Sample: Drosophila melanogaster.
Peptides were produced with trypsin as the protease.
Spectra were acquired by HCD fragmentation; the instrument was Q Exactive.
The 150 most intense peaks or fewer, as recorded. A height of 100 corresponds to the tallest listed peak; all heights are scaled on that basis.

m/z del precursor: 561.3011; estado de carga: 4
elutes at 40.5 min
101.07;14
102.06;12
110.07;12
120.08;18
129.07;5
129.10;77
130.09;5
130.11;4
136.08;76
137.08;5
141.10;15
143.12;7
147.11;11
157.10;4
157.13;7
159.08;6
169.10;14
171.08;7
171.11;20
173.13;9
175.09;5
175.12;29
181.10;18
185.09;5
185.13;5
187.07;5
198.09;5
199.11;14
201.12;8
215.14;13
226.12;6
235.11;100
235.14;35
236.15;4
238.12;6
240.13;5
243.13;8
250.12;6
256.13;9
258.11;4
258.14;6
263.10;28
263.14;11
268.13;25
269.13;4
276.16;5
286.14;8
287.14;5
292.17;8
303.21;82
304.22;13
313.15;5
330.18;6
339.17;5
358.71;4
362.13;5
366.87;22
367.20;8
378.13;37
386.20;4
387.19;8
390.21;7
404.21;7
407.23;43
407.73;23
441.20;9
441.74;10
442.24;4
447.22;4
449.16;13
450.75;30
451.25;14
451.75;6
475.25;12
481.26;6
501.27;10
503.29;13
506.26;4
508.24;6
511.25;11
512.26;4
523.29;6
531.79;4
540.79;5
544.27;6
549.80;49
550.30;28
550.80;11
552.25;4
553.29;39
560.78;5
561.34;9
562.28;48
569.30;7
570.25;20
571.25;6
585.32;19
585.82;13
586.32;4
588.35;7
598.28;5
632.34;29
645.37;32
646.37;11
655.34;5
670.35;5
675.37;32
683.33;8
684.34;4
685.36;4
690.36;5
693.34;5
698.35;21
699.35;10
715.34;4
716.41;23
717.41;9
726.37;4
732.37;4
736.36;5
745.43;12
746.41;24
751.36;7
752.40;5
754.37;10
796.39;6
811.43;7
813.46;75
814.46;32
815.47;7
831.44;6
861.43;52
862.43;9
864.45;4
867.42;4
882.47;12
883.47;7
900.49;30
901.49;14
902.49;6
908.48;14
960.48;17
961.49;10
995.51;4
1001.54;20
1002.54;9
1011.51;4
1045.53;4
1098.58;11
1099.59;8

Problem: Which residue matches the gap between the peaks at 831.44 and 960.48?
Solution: The spacing comes out at 129.04. That corresponds to glutamate (E), residue mass 129.04.

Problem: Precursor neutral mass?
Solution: First m/z − 1.00728, then × 4: 2241.175 Da.

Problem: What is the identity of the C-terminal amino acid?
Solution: Arginine, i.e. R.

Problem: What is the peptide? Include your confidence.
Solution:
1. VYKPGTGQEIAPTSPAGGLDKR: 99%

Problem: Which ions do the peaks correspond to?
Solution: 175.12: y1; 303.21: y2; 588.35: y5; 645.37: y6; 716.41: y7; 358.71: y7^2; 813.46: y8; 407.23: y8^2; 900.49: y9; 450.75: y9^2; 1001.54: y10; 501.27: y10^2; 1098.58: y11; 549.80: y11^2; 366.87: y11^3; 585.32: y12^2; 263.14: b2; 831.44: b8; 960.48: b9; 882.47: y9-H2O; 441.74: y9-H2O^2; 540.79: y11-H2O^2; 235.14: a2; 226.12: int PAG; 238.12: int PGT-H2O; 256.13: int PGT; 268.13: int PTS-H2O; 286.14: int PTS; 287.14: int TGQ; 313.15: int PGTG; 511.25: int PTSPAG; 570.25: int PGTGQE; 101.07: immonium Q; 102.06: immonium E; 136.08: immonium Y; 137.08: immonium Y M+1; 236.15: a2 M+1; 269.13: int PTS-H2O M+1; 304.22: y2 M+1; 367.20: y11^3 M+1; 407.73: y8^2 M+1; 442.24: y9-H2O^2 M+1; 451.25: y9^2 M+1; 451.75: y9^2 M+2; 512.26: int PTSPAG M+1; 550.30: y11^2 M+1; 550.80: y11^2 M+2; 571.25: int PGTGQE M+1; 585.82: y12^2 M+1; 586.32: y12^2 M+2; 646.37: y6 M+1; 717.41: y7 M+1; 814.46: y8 M+1; 815.47: y8 M+2; 883.47: y9-H2O M+1; 901.49: y9 M+1; 902.49: y9 M+2; 961.49: b9 M+1; 1002.54: y10 M+1; 1099.59: y11 M+1

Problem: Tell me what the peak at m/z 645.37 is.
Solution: The identity of the m/z 645.37 peak is y6: the last 6 residues (GGLDKR), charge 1+.

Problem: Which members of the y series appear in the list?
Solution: y1, y2, y5, y6, y7, y8, y9, y10, y11 and y12.